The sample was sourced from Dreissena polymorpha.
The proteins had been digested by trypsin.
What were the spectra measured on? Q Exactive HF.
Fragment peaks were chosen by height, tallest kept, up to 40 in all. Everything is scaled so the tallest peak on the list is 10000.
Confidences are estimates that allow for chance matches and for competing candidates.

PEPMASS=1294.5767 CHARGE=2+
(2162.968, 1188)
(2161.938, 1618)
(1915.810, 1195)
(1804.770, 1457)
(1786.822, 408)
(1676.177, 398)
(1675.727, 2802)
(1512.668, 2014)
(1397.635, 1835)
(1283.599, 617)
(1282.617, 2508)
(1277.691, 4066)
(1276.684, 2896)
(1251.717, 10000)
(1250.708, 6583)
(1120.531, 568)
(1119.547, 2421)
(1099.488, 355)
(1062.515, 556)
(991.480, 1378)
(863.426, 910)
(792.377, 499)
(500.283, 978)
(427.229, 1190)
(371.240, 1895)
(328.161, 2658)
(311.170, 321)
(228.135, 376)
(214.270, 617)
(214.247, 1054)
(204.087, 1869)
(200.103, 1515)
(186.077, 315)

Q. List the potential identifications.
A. AQQVTQQEYDDYGAGAAYEEPVR
Estimated probability: 0.99
Next best: -

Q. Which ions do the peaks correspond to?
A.
- b2+, 200.103
- internal QV, 228.135
- b3+, 328.161
- y3+, 371.240
- b4+, 427.229
- y4+, 500.283
- y6+, 792.377
- y7+, 863.426
- y9+, 991.480
- y10+, 1062.515
- y11+, 1119.547
- y12+, 1282.617
- y13+, 1397.635
- y14+, 1512.668
- y15+, 1675.727
- y16+, 1804.770
- y17-NH3+, 1915.810
- y19+, 2161.938

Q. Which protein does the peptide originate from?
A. K Homology domain-containing protein (DPMN_083149, A0A9D4BAU4), residues 337 to 359.

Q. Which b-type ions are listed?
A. b2, b3 and b4.

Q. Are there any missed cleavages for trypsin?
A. None were missed.